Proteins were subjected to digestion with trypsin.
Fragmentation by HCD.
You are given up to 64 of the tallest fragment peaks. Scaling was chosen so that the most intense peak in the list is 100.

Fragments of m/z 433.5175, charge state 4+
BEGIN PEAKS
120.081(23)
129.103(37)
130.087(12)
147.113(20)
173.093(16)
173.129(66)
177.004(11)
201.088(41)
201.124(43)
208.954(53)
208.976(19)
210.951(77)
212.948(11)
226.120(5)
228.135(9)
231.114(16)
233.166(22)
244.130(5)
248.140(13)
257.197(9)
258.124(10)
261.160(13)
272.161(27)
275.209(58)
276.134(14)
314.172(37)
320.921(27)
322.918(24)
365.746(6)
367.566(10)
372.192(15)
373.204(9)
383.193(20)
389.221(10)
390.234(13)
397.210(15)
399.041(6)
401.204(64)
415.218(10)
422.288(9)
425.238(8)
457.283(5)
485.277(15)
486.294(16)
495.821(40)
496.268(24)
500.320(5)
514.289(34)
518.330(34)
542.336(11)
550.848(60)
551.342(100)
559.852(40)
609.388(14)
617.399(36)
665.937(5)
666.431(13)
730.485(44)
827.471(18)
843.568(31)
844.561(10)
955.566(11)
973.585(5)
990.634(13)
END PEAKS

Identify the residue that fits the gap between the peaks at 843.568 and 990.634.
It works out to 147.066, which fits phenylalanine (F) (residue mass 147.068).

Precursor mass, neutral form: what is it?
The neutral mass is 1730.041 Da, from (m/z − 1.00728) × 4.

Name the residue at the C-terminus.
Lysine, written K.

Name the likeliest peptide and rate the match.
TVAELVQFLLVKDKK
Chance of being right: 99%
Could also be: nothing close

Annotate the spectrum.
551.342,y9-NH3 2+
173.129,a2
401.204,b4
550.848,y9-H2O 2+
275.209,y2
730.485,y6
201.124,b2
201.088,internal AE
559.852,y9 2+
495.821,y8 2+
129.103,y1-H2O
314.172,internal AEL
617.399,y5
518.330,y4
514.289,b5
843.568,y7
272.161,b3
120.081,imm(F)
233.166,internal FL-CO
147.113,y1
383.193,b4-H2O
173.093,internal AE-CO
486.294,a5
276.134,internal QF
609.388,y10 2+
261.160,internal FL
390.234,y3
248.140,internal QF-CO
990.634,y8
130.087,y1-NH3
389.221,internal QFL
422.288,y7 2+
257.197,y2-H2O
228.135,internal VQ
365.746,y6 2+
244.130,internal KD
500.320,y4-H2O

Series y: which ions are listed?
y1, y2, y3, y4, y5, y6, y7, y8, y9 and y10.

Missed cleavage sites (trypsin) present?
2: after K12 and K14.